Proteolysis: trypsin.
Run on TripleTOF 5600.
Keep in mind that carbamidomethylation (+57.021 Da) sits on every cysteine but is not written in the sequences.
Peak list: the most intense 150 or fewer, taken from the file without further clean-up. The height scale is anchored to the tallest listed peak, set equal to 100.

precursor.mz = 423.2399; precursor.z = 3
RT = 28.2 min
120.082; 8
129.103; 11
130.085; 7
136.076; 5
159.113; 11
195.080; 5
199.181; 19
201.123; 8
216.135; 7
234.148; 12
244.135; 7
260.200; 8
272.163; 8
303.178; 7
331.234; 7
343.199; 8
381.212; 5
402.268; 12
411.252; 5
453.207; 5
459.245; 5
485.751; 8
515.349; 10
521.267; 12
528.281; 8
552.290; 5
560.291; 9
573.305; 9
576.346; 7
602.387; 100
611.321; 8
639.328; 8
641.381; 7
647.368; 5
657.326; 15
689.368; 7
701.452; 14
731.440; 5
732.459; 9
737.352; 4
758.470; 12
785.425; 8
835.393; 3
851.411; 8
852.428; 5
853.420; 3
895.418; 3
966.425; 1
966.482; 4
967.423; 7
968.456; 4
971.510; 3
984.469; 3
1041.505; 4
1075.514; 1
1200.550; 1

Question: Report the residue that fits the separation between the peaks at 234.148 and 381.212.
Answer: Observed difference: 147.064. Matching residue: phenylalanine (F). Residue mass: 147.068.

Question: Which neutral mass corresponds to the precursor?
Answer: With 1.00728 as the proton mass, (m/z − 1.00728) × 3 = 1266.698 Da.

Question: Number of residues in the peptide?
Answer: The peptide is 11 residues long.

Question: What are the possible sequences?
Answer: LIAGQKEFFSK
Probability: 0.99
Competing matches: none

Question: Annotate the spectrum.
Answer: 234.148 y2+ | 381.212 y3+ | 528.281 y4+ | 657.326 y5+ | 785.425 y6+ | 485.751 y8++ | 521.267 y9++ | 129.103 y1-H2O+ | 130.085 y1-NH3+ | 216.135 y2-H2O+ | 552.290 b10-H2O++ | 199.181 a2+ | 120.082 imm(F)

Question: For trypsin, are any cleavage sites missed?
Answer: Total missed: 1 (after K6).

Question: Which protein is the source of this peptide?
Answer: T-complex protein 1 subunit eta (A0A8C1PVS1), residues 169 to 179 (other genes whose proteins hold it: 10).

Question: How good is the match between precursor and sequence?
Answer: The computed m/z is 423.2397; the error is therefore +0.5 ppm.